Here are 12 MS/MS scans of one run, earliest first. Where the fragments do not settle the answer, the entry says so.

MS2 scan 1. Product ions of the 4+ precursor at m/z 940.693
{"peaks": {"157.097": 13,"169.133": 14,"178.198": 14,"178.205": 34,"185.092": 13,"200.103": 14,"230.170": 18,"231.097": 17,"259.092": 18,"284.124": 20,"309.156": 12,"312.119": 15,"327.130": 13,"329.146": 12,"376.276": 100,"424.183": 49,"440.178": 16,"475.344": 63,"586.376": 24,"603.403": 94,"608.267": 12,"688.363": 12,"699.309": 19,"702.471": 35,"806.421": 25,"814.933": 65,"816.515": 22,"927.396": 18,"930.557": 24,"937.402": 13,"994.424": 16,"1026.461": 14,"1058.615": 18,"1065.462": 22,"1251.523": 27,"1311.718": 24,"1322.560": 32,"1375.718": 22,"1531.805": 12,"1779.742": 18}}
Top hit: EEAQAGEQDLNHEAAADPAPSPPNDFQNNVQVK[TMT6plex] (confidence 90%)
Modified residues: a TMT 6/10/11-plex tag on K33
Chemical formula: C156[13C]4H244N45[15N]O59
Residues whose order the peaks leave open: A3-H12, E13-D17, P18-S21, P23-F26
What each peak is:
mz,ion
376.276,y1
475.344,y2
603.403,y3
702.471,y4
816.515,y5
930.557,y6
1058.615,y7
1531.805,y11
814.933,y12 2+
259.092,b2
1322.560,b12
1779.742,b17
586.376,y3-NH3
806.421,y12-NH3 2+
312.119,b3-H2O
440.178,b4-H2O
231.097,a2
157.097,internal PS-CO
185.092,internal PS
200.103,internal AQ
284.124,internal ADP
309.156,internal PPN
327.130,internal PND
329.146,internal EAQ
424.183,internal PPND
608.267,internal PSPPND
699.309,internal PPNDFQ
230.170,tag ion

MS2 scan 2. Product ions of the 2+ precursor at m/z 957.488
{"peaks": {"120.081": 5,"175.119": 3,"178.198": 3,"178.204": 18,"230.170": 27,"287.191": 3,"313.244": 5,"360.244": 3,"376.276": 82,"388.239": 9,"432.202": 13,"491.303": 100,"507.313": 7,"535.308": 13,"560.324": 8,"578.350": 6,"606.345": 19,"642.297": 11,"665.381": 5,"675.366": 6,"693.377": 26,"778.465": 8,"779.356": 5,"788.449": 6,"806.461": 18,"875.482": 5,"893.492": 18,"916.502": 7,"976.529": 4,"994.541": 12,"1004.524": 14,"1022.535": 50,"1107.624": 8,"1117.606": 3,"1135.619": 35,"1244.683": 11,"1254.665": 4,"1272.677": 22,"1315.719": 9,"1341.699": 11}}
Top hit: [TMT6plex]-GTFASLSELHC[Trioxidation]DK[TMT6plex] (confidence 90%)
Modified residues: a TMT 6/10/11-plex tag on the N-terminus, trioxidation on C11 and a TMT 6/10/11-plex tag on K13
Chemical formula: C76[13C]8H134N18[15N]2O28S
Residues whose order the peaks leave open: none
What each peak is:
mz,ion
376.276,y1
491.303,y2
642.297,y3
779.356,y4
287.191,b1
388.239,b2
535.308,b3
606.345,b4
693.377,b5
806.461,b6
893.492,b7
1022.535,b8
1135.619,b9
1272.677,b10
675.366,b5-H2O
788.449,b6-H2O
875.482,b7-H2O
1004.524,b8-H2O
1117.606,b9-H2O
1254.665,b10-H2O
360.244,a2
507.313,a3
578.350,a4
665.381,a5
778.465,a6
994.541,a8
1107.624,a9
1244.683,a10
120.081,immonium F
230.170,tag ion

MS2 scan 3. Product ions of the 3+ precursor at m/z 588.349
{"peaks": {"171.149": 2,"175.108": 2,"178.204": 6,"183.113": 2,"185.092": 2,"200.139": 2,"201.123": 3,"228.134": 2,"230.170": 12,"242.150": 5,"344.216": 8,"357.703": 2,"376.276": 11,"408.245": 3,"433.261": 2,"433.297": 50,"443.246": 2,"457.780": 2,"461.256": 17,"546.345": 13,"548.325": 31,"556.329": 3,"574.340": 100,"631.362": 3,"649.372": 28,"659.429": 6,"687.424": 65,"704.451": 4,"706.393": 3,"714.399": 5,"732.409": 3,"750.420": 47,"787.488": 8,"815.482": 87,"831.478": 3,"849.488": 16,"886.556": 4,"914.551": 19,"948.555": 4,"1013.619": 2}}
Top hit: [TMT6plex]-SGSLIQVVTTDGK[TMT6plex] (confidence 99%)
Modified residues: a TMT 6/10/11-plex tag on the N-terminus and a TMT 6/10/11-plex tag on K13
Chemical formula: C71[13C]8H137N17[15N]2O25
Residues whose order the peaks leave open: S1-S3
What each peak is:
mz,ion
376.276,y1
433.297,y2
548.325,y3
649.372,y4
750.420,y5
849.488,y6
948.555,y7
461.256,b3
574.340,b4
687.424,b5
815.482,b6
914.551,b7
1013.619,b8
631.362,y4-H2O
732.409,y5-H2O
831.478,y6-H2O
443.246,b3-H2O
556.329,b4-H2O
433.261,a3
546.345,a4
659.429,a5
787.488,a6
886.556,a7
183.113,internal SL-H2O
200.139,internal QV-CO
201.123,internal SL
228.134,internal QV
242.150,internal IQ
230.170,tag ion

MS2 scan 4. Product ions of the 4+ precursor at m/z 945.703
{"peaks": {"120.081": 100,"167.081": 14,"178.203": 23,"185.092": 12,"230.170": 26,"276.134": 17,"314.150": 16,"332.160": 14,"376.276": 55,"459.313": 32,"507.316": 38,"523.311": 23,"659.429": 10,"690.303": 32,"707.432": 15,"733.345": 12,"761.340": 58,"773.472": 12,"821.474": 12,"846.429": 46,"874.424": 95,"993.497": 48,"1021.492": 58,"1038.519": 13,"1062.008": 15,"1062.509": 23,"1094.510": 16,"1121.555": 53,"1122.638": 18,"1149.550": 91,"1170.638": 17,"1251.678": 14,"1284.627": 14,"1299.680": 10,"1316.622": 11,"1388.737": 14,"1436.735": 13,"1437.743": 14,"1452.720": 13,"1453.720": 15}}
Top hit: FRC[Carbamidomethyl]PEALFQPSFLGM[Oxidation]ESC[Carbamidomethyl]GIHETTFNSIMK[TMT6plex] (confidence 85%); or something unlisted (confidence 15%)
Modified residues: carbamidomethylation on C3, oxidation on M15, carbamidomethylation on C18 and a TMT 6/10/11-plex tag on K30
Chemical formula: C164[13C]4H256N41[15N]O49S4
Residues whose order the peaks leave open: F1-E5, P10-I20, T23-F25, S27-I28
What each peak is:
mz,ion
376.276,y1
507.316,y2
707.432,y4
821.474,y5
1170.638,y8
1299.680,y9
1436.735,y10
690.303,b5
761.340,b6
874.424,b7
1021.492,b8
1149.550,b9
733.345,a6
846.429,a7
993.497,a8
1121.555,a9
167.081,internal PS-H2O
185.092,internal PS
276.134,internal FQ
314.150,internal PSF-H2O
332.160,internal PSF
120.081,immonium F
230.170,tag ion
1437.743,y10 isotope

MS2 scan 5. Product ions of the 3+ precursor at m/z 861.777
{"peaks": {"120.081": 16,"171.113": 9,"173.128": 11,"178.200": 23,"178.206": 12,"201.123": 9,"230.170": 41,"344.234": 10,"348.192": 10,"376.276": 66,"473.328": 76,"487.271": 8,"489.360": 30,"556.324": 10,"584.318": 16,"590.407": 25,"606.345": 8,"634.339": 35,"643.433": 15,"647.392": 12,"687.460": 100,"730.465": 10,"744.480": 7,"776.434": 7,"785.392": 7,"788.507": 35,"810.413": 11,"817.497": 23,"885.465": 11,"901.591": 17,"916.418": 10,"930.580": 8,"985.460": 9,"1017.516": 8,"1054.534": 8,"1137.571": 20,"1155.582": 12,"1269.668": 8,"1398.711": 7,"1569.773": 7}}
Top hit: VAMQDATAQMAM[Oxidation]LQFISSGLPK[TMT6plex] (confidence 50%); or VAMQDATAQM[Oxidation]AMLQFISSGLPK[TMT6plex] (confidence 40%); or something unlisted (confidence 10%)
Localization is not certain.
What each peak is for the first candidate:
mz,ion
376.276,y1
473.328,y2
643.433,y4
730.465,y5
817.497,y6
930.580,y7
171.113,b2
916.418,b9
348.192,internal FIS
120.081,immonium F
230.170,tag ion

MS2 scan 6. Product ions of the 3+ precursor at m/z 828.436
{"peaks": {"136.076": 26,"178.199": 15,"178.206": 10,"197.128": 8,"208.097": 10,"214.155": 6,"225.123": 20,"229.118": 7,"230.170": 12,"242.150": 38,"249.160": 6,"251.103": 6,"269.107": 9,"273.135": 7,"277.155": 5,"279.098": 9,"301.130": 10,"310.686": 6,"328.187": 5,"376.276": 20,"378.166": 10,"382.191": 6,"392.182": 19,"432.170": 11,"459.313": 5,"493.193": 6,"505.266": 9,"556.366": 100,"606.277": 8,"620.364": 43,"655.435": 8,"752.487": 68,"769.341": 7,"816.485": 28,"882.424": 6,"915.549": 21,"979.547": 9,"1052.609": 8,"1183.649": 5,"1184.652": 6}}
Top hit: LQLDYVDLYIMHYPVPM[Oxidation]K[TMT6plex] (confidence 85%); or something unlisted (confidence 15%)
Modified residues: oxidation on M17 and a TMT 6/10/11-plex tag on K18
Chemical formula: C114[13C]4H180N23[15N]O30S2
Residues whose order the peaks leave open: L1-Q2, L3-H12, P14-V15, P16-M17
What each peak is:
mz,ion
376.276,y1
620.364,y3
310.686,y3 2+
816.485,y5
979.547,y6
242.150,b2
459.313,y2-CH4SO
556.366,y3-CH4SO
655.435,y4-CH4SO
752.487,y5-CH4SO
915.549,y6-CH4SO
1052.609,y7-CH4SO
1183.649,y8-CH4SO
225.123,b2-NH3
214.155,a2
328.187,internal VDL
378.166,internal DYV
382.191,internal IMH
392.182,internal LDY
432.170,internal MHY
493.193,internal DYVD
505.266,internal DLYI
136.076,immonium Y
230.170,tag ion
1184.652,y8-CH4SO isotope

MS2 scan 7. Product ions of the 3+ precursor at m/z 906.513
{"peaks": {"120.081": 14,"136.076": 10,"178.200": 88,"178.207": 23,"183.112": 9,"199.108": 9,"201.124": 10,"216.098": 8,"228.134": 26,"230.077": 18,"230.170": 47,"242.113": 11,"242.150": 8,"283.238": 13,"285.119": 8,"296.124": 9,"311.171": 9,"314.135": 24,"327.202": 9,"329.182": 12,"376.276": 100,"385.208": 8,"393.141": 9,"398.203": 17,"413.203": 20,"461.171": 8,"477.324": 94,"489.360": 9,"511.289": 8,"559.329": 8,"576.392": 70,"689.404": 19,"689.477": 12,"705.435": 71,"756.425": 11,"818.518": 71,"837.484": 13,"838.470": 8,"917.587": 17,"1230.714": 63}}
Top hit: LNTSIQVVLLSATM[Oxidation]PTDVLEVTK[TMT6plex] (confidence 90%)
Modified residues: oxidation on M14 and a TMT 6/10/11-plex tag on K23
Chemical formula: C117[13C]4H210N27[15N]O39S
Residues whose order the peaks leave open: L1-N2, S4-V7, V8-M14, P15-D17
What each peak is:
mz,ion
376.276,y1
477.324,y2
576.392,y3
705.435,y4
818.518,y5
917.587,y6
1230.714,y9
228.134,b2
329.182,b3
756.425,b7
311.171,b3-H2O
398.203,b4-H2O
511.289,b5-H2O
837.484,b8-H2O
838.470,b8-NH3
183.112,internal SI-H2O
199.108,internal PT
201.124,internal SI
216.098,internal NT
242.150,internal IQ
296.124,internal PTD-H2O
314.135,internal PTD
327.202,internal QVV
413.203,internal PTDV
461.171,internal M[Oxidation]PTD
230.170,tag ion

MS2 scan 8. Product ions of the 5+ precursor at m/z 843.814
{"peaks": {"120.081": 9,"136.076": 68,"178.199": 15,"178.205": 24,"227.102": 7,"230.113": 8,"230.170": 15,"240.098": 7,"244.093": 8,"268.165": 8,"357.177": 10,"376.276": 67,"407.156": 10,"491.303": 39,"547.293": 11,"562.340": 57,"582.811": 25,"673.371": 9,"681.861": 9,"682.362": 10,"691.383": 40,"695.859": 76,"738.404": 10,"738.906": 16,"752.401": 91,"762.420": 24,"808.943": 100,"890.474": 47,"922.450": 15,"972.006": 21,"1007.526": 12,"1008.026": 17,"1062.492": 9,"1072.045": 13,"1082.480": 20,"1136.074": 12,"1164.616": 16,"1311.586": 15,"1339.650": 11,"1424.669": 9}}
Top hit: [TMT6plex]-RHPYFYAPELLYYAEQYNEILTQC[Carbamidomethyl]C[Carbamidomethyl]AEADK[TMT6plex] via the M+1 peak (confidence 95%)
Modified residues: a TMT 6/10/11-plex tag on the N-terminus, carbamidomethylation on C24, carbamidomethylation on C25 and a TMT 6/10/11-plex tag on K30
Chemical formula: C186[13C]8H283N43[15N]2O56S2
Residues whose order the peaks leave open: R1-Y6, P8-E9, Y17-I20, T22-Q23
What each peak is:
mz,ion
376.276,y1
491.303,y2
562.340,y3
691.383,y4
762.420,y5
922.450,y6
1082.480,y7
1311.586,y9
1424.669,y10
547.293,b6 2+
1164.616,b7
582.811,b7 2+
695.859,b9 2+
752.401,b10 2+
808.943,b11 2+
890.474,b12 2+
972.006,b13 2+
1007.526,b14 2+
1072.045,b15 2+
1136.074,b16 2+
673.371,y4-H2O
227.102,internal PE
230.113,internal TQ
244.093,internal NE
357.177,internal NEI
407.156,internal YNE
120.081,immonium F
136.076,immonium Y
230.170,tag ion
1008.026,b14 2+ isotope

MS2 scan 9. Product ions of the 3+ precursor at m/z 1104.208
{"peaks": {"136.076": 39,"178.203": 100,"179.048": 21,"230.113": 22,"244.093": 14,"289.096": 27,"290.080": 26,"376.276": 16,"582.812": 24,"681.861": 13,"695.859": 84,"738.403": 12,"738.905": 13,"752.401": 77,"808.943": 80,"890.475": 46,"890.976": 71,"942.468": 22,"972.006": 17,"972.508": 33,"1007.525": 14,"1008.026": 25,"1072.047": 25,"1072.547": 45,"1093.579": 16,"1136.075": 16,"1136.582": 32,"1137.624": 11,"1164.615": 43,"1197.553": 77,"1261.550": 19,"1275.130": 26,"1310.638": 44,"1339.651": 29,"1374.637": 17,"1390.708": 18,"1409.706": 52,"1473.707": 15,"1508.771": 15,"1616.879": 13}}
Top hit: [TMT6plex]-RHPYFYAPELLYYAEQYNEILTQC[Carbamidomethyl] (confidence 90%)
Modified residues: a TMT 6/10/11-plex tag on the N-terminus and carbamidomethylation on C24
Chemical formula: C152[13C]4H221N34[15N]O43S
Residues whose order the peaks leave open: R1-Y6, P8-E9, Y17-Q23
What each peak is:
mz,ion
179.048,y1
1093.579,b6
1164.615,b7
582.812,b7 2+
1390.708,b9
695.859,b9 2+
752.401,b10 2+
1616.879,b11
808.943,b11 2+
890.475,b12 2+
972.006,b13 2+
1007.525,b14 2+
1072.047,b15 2+
1136.075,b16 2+
289.096,y2-H2O
290.080,y2-NH3
230.113,internal TQ
244.093,internal NE
136.076,immonium Y
890.976,b12 2+ isotope
972.508,b13 2+ isotope
1008.026,b14 2+ isotope
1072.547,b15 2+ isotope
1136.582,b16 2+ isotope

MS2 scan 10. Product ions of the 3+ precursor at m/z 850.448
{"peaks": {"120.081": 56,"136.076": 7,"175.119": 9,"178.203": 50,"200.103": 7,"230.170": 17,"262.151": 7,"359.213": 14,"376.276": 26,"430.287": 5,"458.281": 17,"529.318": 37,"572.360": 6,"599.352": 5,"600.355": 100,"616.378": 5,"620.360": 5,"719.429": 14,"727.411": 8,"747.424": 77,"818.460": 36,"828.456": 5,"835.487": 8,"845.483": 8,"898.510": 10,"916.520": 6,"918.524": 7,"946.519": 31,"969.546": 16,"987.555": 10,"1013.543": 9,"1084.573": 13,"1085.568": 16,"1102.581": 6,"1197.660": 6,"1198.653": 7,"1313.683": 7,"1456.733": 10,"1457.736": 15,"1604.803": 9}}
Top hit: unassigned

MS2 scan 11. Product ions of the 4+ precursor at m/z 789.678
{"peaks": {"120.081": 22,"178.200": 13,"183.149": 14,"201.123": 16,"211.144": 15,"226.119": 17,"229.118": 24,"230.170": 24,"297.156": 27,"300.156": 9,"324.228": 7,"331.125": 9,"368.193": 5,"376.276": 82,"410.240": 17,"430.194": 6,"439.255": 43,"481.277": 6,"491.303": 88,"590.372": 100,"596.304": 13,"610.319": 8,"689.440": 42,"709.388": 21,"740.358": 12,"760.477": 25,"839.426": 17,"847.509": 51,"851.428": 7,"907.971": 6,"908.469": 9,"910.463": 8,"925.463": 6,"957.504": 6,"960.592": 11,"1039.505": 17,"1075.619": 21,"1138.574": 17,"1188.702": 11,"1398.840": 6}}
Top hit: VEAPQALSENVLFGMGNPLLDISAVVDK[TMT6plex] (confidence 99%)
Modified residues: a TMT 6/10/11-plex tag on K28
Chemical formula: C138[13C]4H232N33[15N]O44S
Residues whose order the peaks leave open: V1-E2, P4-A6, S8-E9, L12-N17, P18-L19
What each peak is:
mz,ion
376.276,y1
491.303,y2
590.372,y3
689.440,y4
760.477,y5
847.509,y6
960.592,y7
1075.619,y8
1188.702,y9
1398.840,y11
229.118,b2
300.156,b3
596.304,b6
709.388,b7
925.463,b9
1039.505,b10
1138.574,b11
201.123,a2
183.149,internal PL-CO
211.144,internal PL
226.119,internal PQ
297.156,internal APQ
324.228,internal PLL
331.125,internal SEN
368.193,internal APQA
410.240,internal PQAL
430.194,internal SENV
439.255,internal PLLD
120.081,immonium F
230.170,tag ion

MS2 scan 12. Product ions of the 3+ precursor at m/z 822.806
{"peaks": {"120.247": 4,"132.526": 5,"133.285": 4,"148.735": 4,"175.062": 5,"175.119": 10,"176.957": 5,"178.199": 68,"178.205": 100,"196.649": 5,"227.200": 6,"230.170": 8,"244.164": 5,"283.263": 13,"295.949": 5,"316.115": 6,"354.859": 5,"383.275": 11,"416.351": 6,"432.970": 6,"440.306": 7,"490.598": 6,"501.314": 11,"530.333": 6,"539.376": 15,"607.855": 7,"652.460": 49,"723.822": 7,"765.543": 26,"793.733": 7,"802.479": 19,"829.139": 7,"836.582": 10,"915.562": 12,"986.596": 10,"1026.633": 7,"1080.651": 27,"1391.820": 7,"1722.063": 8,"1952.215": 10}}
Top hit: [TMT6plex]-PLVIIAEDVDGEALSTLVLNR (confidence 99%)
Modified residues: a TMT 6/10/11-plex tag on the N-terminus
Chemical formula: C107[13C]4H189N26[15N]O35
Residues whose order the peaks leave open: P1-L2, E7-D8, V9-E12, S15-L17, V18-N20
What each peak is:
mz,ion
175.119,y1
501.314,y4
802.479,y7
915.562,y8
986.596,y9
440.306,b2
539.376,b3
652.460,b4
765.543,b5
836.582,b6
1080.651,b8
316.115,internal AED
230.170,tag ion

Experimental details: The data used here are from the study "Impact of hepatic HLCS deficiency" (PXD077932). The sample was obtained from Mus musculus. The sample: run type: fraction series; material: liver; genotype: Hlcs floxed; time: 24 h fasted; tmt mix: eGFP-injected control and iCre-injected Hlcs liver knockout; fraction: 7. Enzyme: trypsin. The fragmentation method was HCD, and the measurements were made on Orbitrap Fusion Lumos.